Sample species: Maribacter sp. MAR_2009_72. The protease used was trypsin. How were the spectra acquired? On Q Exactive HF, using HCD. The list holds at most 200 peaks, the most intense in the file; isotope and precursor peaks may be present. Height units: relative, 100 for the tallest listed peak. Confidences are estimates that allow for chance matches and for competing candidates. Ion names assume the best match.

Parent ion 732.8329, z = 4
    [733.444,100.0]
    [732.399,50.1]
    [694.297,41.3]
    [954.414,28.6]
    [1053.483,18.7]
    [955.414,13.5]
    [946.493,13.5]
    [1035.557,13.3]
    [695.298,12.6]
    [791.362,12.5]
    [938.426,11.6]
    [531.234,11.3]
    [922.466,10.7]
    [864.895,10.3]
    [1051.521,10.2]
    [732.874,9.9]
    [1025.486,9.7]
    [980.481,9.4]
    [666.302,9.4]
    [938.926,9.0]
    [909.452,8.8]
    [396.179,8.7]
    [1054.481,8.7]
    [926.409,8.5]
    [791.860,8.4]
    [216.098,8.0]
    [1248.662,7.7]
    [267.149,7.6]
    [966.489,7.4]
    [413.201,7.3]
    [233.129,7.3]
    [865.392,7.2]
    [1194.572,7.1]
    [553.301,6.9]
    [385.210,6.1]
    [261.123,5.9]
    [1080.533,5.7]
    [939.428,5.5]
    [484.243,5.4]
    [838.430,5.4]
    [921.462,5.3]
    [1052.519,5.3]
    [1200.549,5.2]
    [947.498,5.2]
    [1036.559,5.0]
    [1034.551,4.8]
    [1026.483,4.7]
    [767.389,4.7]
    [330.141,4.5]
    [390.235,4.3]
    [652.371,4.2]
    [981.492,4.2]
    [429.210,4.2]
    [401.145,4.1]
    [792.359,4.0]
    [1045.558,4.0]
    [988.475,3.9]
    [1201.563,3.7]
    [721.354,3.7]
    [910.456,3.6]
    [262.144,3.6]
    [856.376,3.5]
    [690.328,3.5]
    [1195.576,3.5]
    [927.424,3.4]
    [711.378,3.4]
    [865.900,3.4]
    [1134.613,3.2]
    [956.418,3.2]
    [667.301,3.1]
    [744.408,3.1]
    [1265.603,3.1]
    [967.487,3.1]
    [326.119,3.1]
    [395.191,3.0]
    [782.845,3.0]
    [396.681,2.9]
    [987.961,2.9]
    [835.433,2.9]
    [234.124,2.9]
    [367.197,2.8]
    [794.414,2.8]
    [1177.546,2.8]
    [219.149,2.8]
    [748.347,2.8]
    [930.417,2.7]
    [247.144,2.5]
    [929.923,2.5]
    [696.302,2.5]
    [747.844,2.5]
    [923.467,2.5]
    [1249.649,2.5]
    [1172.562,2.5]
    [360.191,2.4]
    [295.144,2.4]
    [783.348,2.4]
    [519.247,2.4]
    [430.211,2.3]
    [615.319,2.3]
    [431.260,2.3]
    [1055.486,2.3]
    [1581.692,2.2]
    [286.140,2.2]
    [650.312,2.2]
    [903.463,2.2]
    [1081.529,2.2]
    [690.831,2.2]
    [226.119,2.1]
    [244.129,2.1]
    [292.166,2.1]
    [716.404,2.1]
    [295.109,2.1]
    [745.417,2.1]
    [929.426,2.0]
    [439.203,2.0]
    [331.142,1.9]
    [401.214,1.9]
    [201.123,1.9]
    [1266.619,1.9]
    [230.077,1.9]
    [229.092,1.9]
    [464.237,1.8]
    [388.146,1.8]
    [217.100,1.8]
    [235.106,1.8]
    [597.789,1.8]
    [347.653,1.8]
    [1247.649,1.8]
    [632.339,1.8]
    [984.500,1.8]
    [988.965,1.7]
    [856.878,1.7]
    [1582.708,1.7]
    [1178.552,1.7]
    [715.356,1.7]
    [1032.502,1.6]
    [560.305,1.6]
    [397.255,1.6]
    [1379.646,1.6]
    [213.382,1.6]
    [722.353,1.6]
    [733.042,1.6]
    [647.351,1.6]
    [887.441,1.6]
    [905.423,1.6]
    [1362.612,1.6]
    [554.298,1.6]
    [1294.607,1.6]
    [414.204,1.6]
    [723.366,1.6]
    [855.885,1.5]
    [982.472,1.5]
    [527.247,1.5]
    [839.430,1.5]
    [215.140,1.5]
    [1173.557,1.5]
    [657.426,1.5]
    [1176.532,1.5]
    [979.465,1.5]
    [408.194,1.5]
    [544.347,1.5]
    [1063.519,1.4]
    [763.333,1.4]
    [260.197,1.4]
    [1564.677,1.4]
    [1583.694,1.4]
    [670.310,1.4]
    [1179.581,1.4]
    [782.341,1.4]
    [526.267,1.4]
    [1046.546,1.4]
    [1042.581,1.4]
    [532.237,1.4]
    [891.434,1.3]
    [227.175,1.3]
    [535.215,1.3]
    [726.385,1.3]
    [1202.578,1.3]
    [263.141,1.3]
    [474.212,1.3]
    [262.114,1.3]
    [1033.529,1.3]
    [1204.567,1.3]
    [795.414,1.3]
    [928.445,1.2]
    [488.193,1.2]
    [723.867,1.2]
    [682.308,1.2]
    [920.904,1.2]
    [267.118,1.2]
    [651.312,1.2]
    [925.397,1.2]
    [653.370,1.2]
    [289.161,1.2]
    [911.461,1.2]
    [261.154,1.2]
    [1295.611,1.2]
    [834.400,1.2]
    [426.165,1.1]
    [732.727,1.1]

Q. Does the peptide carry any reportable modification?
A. No, none.

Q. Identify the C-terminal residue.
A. The residue is lysine (K).

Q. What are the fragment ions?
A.
- y3 +KDK, 390.235
- y4 +Y, 553.301
- y5 +V, 652.371
- y6 +D, 767.389
- y7 +A, 838.430
- y9 +GA, 966.489
- y10 +N, 1080.533
- y11 +N, 1194.572
- y11^2+, 597.789
- y12 +A, 1265.603
- y13 +N, 1379.646
- y13^2+, 690.328
- y14^2+ +D, 747.844
- y16^2+ +FS, 864.895
- y17^2+ +F, 938.426
- y18^2+ +V, 987.961
- b4, 474.212
- b5 +G, 531.234
- b6 +Y, 694.297
- b6^2+, 347.653
- b7^2+ +P, 396.179
- b8 +Y, 954.414
- b9 +V, 1053.483
- b9^2+, 527.247
- b10 +F, 1200.549
- y2-H2O, 244.129
- y11-NH3, 1177.546
- y15-NH3, 1564.677
- y15-NH3^2+, 782.845
- y16-H2O^2+, 855.885
- y16-NH3^2+, 856.376
- y17-H2O^2+, 929.426
- y17-NH3^2+, 929.923
- a6, 666.302
- a9, 1025.486
- a10, 1172.562
- VF-CO internal, 219.149
- NN internal, 229.092
- DN internal, 230.077
- YP-CO internal, 233.129
- FS internal, 235.106
- VF internal, 247.144
- YP internal, 261.123
- YV internal, 263.141
- FF-CO internal, 267.149
- ADV internal, 286.140
- YK internal, 292.166
- FF internal, 295.144
- PYV internal, 360.191
- SDNA internal, 388.146
- b7^2+ isotope, 396.681
- b5 isotope, 532.237
- y5 isotope, 653.370
- a6 isotope, 667.301
- y13^2+ isotope, 690.831
- b6 isotope, 695.298
- b6 2nd isotope, 696.302
- y14^2+ isotope, 748.347
- y15-NH3^2+ isotope, 783.348
- y7 isotope, 839.430
- y16-NH3^2+ isotope, 856.878
- y16^2+ isotope, 865.392
- y16^2+ 2nd isotope, 865.900
- y17-NH3^2+ isotope, 930.417
- y17^2+ isotope, 938.926
- y17^2+ 2nd isotope, 939.428
- b8 isotope, 955.414
- b8 2nd isotope, 956.418
- y9 isotope, 967.487
- a9 isotope, 1026.483
- b9 isotope, 1054.481
- b9 2nd isotope, 1055.486
- y10 isotope, 1081.529
- a10 isotope, 1173.557
- y11-NH3 isotope, 1178.552
- y11 isotope, 1195.576

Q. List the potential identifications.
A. {"RGEMGYPYVFFSDNANNGAADVYKDK": "90%"}

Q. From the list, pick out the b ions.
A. b4, b5, b6, b7, b8, b9 and b10.

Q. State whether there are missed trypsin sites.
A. 2 altogether: after R1 and K24.

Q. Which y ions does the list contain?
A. y3, y4, y5, y6, y7, y9, y10, y11, y12, y13, y14, y16, y17 and y18.

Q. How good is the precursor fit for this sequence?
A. The error is -5.4 ppm relative to the theoretical m/z of 732.8369.